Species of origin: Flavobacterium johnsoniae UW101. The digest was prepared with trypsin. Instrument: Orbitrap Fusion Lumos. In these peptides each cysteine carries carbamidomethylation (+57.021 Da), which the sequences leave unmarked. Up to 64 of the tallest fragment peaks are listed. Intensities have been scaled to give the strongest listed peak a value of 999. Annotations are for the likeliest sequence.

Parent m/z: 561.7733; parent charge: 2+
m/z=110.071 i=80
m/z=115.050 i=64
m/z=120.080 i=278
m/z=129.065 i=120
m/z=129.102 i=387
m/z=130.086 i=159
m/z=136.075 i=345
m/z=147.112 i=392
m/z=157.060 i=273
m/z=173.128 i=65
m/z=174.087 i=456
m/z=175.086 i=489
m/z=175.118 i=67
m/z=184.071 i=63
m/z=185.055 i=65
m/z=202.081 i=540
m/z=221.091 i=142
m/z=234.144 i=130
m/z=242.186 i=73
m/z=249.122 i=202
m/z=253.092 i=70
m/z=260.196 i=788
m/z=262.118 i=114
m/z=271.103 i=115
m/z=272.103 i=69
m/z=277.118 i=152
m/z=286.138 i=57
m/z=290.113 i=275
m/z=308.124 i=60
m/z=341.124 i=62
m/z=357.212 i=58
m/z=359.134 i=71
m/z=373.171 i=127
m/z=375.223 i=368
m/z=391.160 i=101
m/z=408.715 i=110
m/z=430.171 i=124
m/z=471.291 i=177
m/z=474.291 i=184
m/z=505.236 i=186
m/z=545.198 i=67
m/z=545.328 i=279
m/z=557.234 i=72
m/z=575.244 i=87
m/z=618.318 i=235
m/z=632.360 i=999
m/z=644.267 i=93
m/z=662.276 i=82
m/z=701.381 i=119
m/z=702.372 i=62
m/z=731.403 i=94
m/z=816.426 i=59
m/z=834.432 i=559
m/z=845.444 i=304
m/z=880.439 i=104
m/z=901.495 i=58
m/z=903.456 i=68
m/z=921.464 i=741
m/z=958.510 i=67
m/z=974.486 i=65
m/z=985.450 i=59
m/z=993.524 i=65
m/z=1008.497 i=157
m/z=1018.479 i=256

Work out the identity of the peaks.
y1 +K at 147.112, y2 +L at 260.196, y3 +D at 375.223, y4 +V at 474.291, y5 +A at 545.328, y6 +S at 632.360, y7 +W(ox) at 834.432, y8 +S at 921.464, y9 +S at 1008.497, b2 +NS at 202.081, y1-18 at 129.102, y1-17 at 130.086, y2-18 at 242.186, y3-18 at 357.212, y7-18 at 816.426, y7-18(2+) at 408.715, y8-18 at 903.456, b2-18 at 184.071, b2-17 at 185.055, b3-18 at 271.103, a2 at 174.087, SW(ox)-28 internal at 262.118, SW(ox)-18 internal at 272.103, AVD internal at 286.138, SW(ox) internal at 290.113, SAVD internal at 373.171

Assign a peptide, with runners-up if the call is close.
NSSW(ox)SAVDLK
ID confidence: 0.90